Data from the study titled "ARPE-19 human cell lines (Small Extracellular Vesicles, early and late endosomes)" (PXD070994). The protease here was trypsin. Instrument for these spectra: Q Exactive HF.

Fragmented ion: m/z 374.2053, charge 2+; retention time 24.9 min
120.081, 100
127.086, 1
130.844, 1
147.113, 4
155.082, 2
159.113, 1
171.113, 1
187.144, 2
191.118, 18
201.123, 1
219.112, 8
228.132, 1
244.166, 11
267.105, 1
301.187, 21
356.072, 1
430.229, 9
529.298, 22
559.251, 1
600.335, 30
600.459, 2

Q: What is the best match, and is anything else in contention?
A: FASPTPK - good

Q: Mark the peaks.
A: 147.11: y1+ +K; 244.17: y2+ +P; 529.30: y5+ +SPT; 600.34: y6+ +A; 219.11: b2+ +FA; 191.12: a2+; 120.08: imm(F)

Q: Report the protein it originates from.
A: E3 ubiquitin-protein ligase MYCBP2 (MYCBP2, O75592), residues 2389 to 2395.